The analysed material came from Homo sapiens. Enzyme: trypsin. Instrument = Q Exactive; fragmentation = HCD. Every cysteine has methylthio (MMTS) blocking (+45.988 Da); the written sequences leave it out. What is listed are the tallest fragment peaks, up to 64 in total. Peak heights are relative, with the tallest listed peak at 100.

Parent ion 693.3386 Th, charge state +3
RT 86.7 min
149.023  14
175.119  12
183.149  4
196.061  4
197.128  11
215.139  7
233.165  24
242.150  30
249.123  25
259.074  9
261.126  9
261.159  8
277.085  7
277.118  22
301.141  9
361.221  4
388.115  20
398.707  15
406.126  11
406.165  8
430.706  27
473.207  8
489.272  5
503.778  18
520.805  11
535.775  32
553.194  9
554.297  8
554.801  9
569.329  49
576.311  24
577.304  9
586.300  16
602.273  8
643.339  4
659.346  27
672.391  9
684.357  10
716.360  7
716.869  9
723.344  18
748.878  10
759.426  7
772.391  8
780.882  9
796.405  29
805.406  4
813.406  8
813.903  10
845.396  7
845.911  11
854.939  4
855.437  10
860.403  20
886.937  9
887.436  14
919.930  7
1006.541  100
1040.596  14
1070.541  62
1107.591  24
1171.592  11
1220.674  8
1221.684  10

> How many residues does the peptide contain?
Residues: 18.

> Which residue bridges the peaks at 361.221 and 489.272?
Delta = 128.051; match: glutamine (Q) (residue mass 128.059).

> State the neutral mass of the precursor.
With 1.00728 as the proton mass, (m/z − 1.00728) × 3 = 2076.994 Da.

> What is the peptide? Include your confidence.
GAIFEEM(+15.99)LTPLHM(+15.99)SQSVR
Est. probability: 0.99

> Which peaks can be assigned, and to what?
175.119 = y1, 242.150 = b3, 361.221 = y3, 388.115 = internal EEM(+15.99)-H2O, 398.707 = y7-CH4SO^2, 406.126 = internal EEM(+15.99), 430.706 = y7^2, 489.272 = y4, 503.778 = y9-CH4SO^2, 535.775 = y9^2, 553.194 = internal FEEM(+15.99), 554.297 = y10-CH4SO^2, 554.801 = y10-CH4SO^2 M+1, 576.311 = y5, 586.300 = y10^2, 659.346 = y6-CH4SO, 684.357 = y12-CH4SO^2, 716.360 = y12^2, 723.344 = y6, 748.878 = y13-CH4SO^2, 780.882 = y13^2, 796.405 = y7-CH4SO, 813.406 = y14-CH4SO^2, 813.903 = y14-CH4SO^2 M+1, 845.396 = y14^2, 860.403 = y7, 1006.541 = y9-CH4SO, 1070.541 = y9, 1107.591 = y10-CH4SO, 1171.592 = y10, 1220.674 = y11-CH4SO, 1221.684 = y11-CH4SO M+1